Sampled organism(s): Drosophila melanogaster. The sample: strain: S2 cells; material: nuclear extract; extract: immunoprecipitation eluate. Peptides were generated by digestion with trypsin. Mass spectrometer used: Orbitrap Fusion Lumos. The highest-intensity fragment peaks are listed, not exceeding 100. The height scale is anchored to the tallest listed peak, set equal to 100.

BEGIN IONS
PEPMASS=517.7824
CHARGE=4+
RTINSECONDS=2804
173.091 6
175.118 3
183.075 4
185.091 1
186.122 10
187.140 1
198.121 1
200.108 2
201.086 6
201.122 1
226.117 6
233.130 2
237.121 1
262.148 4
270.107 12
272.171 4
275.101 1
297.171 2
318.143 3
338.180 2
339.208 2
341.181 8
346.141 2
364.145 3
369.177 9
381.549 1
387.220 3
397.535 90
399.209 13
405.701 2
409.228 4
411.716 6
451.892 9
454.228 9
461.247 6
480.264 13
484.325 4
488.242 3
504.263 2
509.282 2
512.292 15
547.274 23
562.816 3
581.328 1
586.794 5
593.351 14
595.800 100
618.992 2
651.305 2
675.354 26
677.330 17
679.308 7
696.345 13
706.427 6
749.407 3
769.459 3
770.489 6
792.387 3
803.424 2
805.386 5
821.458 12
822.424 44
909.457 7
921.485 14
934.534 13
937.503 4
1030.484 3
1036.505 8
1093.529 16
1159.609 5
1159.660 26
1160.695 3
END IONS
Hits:
1. NVM[+15.9949]IQHAVPQIDILAHPR [very strong]
Bond coverage: 11 of 17
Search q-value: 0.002
Neutral mass: 2067.100 Da
Residues whose order the peaks leave open: N1-V2, M3-A7, P9-Q10
Explained peaks:
  175.12 y1
  272.17 y2
  409.23 y3
  480.26 y4
  593.35 y5
  706.43 y6
  821.46 y7
  934.53 y8
  1159.66 y10
  387.22 y10 3+
  618.99 y16 3+
  405.70 b7 2+
  909.46 b8
  675.35 b6-CH4SO
  792.39 b7-H2O
  186.12 a2